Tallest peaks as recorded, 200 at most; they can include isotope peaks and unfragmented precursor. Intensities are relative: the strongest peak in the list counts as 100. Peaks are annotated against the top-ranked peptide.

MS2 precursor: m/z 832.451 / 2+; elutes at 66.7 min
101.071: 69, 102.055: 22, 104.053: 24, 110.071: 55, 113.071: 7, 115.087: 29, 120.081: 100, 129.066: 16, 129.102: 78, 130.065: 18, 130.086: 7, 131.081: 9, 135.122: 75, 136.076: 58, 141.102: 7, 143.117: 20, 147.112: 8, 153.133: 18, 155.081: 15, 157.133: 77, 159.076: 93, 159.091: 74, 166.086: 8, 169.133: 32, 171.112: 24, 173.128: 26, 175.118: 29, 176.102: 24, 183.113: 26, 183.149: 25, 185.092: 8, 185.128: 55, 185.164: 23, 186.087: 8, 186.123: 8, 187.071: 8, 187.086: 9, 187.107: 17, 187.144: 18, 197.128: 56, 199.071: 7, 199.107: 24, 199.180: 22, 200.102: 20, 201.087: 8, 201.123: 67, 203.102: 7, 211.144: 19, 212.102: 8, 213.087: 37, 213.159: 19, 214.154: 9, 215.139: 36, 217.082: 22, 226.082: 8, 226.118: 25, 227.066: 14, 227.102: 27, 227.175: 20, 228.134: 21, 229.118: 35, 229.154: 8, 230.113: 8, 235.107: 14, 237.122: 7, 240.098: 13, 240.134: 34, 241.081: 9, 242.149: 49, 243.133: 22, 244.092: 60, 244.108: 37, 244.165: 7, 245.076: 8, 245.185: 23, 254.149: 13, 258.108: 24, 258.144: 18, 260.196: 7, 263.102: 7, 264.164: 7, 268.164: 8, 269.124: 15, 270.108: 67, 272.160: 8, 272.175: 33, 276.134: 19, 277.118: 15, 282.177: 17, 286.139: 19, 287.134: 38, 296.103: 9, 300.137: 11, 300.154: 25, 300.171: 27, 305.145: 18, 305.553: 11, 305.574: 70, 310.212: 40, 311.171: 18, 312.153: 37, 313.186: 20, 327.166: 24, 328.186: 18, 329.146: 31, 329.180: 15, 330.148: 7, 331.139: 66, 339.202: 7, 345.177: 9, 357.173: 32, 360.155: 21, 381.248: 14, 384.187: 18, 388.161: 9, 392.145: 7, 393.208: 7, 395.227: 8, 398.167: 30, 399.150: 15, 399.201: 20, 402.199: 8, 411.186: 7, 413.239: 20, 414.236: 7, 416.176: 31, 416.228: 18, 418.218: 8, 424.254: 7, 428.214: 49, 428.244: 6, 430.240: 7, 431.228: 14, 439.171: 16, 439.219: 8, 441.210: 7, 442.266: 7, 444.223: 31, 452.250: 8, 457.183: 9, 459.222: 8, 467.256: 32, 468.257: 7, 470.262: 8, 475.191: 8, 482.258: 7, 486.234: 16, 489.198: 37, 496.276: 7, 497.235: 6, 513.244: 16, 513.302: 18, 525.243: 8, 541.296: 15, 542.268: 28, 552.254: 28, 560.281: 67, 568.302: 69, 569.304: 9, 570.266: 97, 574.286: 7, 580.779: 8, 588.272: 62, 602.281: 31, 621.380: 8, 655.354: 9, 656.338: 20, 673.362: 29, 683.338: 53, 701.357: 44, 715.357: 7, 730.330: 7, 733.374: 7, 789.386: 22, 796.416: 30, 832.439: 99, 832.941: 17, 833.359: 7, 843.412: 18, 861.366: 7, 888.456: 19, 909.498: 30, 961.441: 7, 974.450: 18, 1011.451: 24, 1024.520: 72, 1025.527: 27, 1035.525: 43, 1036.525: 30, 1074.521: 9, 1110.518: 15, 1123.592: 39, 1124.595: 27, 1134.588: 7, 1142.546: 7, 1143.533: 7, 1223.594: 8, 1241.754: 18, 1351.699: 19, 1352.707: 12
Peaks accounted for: 101.071 imm(Q), 102.055 imm(E), 135.122 y1-H2O+, 153.133 y1+, 157.133 a2+, 185.128 b2+, 264.164 y2-H2O+, 282.177 y2+, 313.186 b3+, 393.208 y3-NH3+, 411.186 b4-NH3+, 428.214 b4+, 467.256 y4+, 468.257 y4+ iso1, 513.302 a5+, 541.296 b5+, 568.302 y5+, 569.304 y5+ iso1, 796.416 y7+, 832.439 parent++, 832.941 parent++ iso1, 909.498 y8+, 1024.520 y9+, 1025.527 y9+ iso1, 1123.592 y10+, 1124.595 y10+ iso1, 1351.699 y12+, 1352.707 y12+ iso1
Proposed peptide: ALQDLVDLLDTGQEK(+6) (99%)
Molecular formula: C65[13C]6H120N18O27; Share of listed intensity explained: 20%; Protein: Nesprin-1 (Syne1, Q6ZWR6); Order not shown by the fragments: A1-L2, L9-D10, G12-Q13

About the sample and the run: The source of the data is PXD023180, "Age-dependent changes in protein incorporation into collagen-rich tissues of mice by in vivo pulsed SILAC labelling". The sample analysed here came from Mus musculus. The digesting enzyme was trypsin. Ion dissociation was performed by HCD.